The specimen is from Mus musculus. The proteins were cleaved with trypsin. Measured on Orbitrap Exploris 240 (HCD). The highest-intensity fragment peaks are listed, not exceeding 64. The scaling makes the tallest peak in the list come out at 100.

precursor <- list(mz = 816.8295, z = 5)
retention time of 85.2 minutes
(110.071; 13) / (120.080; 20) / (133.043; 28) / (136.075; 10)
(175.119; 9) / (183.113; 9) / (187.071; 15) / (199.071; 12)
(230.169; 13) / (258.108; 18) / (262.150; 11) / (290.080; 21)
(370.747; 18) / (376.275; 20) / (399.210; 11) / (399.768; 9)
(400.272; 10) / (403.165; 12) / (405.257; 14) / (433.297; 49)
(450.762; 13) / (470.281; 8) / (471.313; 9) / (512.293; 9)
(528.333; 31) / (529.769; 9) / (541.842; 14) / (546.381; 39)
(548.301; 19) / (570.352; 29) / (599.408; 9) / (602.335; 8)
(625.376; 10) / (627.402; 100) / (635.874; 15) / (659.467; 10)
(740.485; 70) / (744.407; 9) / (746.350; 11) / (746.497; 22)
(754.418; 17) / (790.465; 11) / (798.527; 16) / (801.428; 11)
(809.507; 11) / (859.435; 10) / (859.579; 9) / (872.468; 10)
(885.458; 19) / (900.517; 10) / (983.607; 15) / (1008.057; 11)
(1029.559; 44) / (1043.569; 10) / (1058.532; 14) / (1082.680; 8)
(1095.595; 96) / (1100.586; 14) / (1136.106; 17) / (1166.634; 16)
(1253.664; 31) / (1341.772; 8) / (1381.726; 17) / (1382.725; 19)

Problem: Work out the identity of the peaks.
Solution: 110.071 is H immonium | 133.043 is C(cam) immonium | 175.119 is y1 | 187.071 is internal-AD | 230.169 is tag ion | 258.108 is internal-AAD | 262.150 is y2 | 290.080 is internal-C(+57.02)E | 399.210 is y3 | 400.272 is b2 | 403.165 is internal-LC(+57.02)E | 471.313 is b3 | 512.293 is y4 | 528.333 is b4 | 548.301 is y9++ | 599.408 is a5 | 602.335 is internal-DK(+229.16)E | 625.376 is y5 | 627.402 is b5 | 740.485 is b6 | 754.418 is y6 | 885.458 is y7 | 900.517 is b7 | 1029.559 is b8 | 1095.595 is y9 | 1100.586 is b17++ | 1136.106 is b18++ | 1166.634 is y10 | 1253.664 is y11 | 1381.726 is y13 | 1382.725 is y13 13C

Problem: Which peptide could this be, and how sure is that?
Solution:
* (+229.16)-VAAGVLC(+57.02)ELAQDK(+229.16)EAADAIDAEGASAPLMELLHSR, almost certain, 99%

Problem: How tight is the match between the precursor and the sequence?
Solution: We calculate m/z 816.8287, so the error is +0.9 ppm.

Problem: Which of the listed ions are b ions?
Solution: b2, b3, b4, b5, b6, b7, b8, b17 and b18.